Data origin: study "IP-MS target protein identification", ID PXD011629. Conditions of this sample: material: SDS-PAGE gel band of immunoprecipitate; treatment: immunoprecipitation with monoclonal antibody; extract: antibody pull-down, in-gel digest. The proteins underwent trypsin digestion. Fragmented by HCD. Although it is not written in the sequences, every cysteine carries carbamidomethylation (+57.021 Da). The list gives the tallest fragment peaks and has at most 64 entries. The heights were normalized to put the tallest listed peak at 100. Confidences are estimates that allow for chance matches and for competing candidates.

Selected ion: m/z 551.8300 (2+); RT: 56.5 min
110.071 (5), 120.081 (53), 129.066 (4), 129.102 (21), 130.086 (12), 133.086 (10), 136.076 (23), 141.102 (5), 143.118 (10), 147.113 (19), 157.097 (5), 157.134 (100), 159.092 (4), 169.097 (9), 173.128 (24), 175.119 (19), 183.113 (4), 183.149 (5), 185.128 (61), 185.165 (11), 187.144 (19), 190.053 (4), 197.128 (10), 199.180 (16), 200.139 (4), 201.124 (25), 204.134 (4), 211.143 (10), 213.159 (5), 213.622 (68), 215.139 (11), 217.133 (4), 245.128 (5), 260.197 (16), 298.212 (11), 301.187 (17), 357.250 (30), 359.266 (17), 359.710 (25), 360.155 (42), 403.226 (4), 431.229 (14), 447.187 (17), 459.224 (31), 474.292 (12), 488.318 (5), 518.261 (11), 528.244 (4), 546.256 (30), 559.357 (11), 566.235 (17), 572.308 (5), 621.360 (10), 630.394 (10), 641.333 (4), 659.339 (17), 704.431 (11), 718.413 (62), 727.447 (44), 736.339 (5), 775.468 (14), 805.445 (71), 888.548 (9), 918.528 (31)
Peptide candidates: {"ALISPFDVIK": 0.99}
Mods: none
Elemental formula: C53H87N11O14
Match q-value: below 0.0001
Protein's organism: Homo sapiens
Precursor neutral mass: 1101.645 Da
Assigned peaks:
147.113	y_1
260.197	y_2
359.266	y_3
474.292	y_4
621.360	y_5
718.413	y_6
359.710	y_6^2
805.445	y_7
403.226	y_7^2
918.528	y_8
185.128	b_2
298.212	b_3
129.102	y_1-H2O
130.086	y_1-NH3
157.134	a_2
173.128	int(IS-CO)
183.113	int(IS-H2O)
185.165	int(VI-CO)
201.124	int(IS)
213.159	int(VI)
217.133	int(PF-CO)
245.128	int(PF)
360.155	int(PFD)
447.187	int(SPFD)
459.224	int(PFDV)
572.308	int(PFDVI)
120.081	imm. F